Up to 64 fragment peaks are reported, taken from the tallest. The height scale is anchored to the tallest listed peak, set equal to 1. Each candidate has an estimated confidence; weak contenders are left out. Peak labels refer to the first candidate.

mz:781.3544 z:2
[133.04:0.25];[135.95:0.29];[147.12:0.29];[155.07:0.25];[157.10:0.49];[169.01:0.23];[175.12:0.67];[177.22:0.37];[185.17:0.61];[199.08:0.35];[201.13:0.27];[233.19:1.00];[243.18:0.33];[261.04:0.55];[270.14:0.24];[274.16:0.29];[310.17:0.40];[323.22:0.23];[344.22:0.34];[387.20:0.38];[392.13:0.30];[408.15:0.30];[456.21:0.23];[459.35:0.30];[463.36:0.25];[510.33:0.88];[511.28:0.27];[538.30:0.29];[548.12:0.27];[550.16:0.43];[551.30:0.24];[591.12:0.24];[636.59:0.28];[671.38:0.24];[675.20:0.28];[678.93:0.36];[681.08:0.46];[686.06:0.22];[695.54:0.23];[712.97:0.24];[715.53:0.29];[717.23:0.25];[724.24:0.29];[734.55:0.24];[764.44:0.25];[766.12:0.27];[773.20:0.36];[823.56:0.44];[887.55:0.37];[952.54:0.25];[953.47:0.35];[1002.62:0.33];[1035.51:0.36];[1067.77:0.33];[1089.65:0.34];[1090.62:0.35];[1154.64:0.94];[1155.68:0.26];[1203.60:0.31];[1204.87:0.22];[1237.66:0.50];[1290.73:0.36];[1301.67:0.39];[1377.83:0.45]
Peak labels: 175.12 y1 +R; 274.16 y2 +V; 387.20 y3 +I; 550.16 y4 +Y; 823.56 y6 +SW; 952.54 y7 +E; 1067.77 y8 +D; 1154.64 y9 +S; 1301.67 y10 +M[+15.9949]; 261.04 b2 +M[+15.9949]I; 408.15 b3 +M[+15.9949]; 157.10 y1-H2O; 243.18 b2-H2O; 233.19 a2; 135.95 Y immonium; 1155.68 y9 isotope
Ranked matches:
#1 M[+15.9949]IM[+15.9949]SDESWYIVR - very high
Chemical formula: C68H104N16O22S2; Calculated monoisotopic mass: 1560.6953 Da; Error: -0.6 ppm; Share of listed intensity explained: 32%; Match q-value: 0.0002; Protein: Transcription termination/antitermination protein NusG (nusG, B8I5B4); Protein positions: 71-82; Protein's organism: Ruminiclostridium cellulolyticum; Measured neutral mass: 1560.694 Da; Residues the ladder does not order: M1-I2, S7-W8

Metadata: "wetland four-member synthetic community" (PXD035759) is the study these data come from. Sample details: organism: Ruminiclostridium cellulolyticum + Desulfovibrio vulgaris + Methanospirillum hungatei + Methanosaeta concilii; strain: H10 + Hildenborough + JF-1 + GP6; material: cells (quad-culture cell pellet); medium: modified VM medium with 10 g/L cellulose. Digested with trypsin. Data were collected with HCD fragmentation on LTQ Orbitrap Elite. The fragment scans are low resolution (about ±0.5 m/z).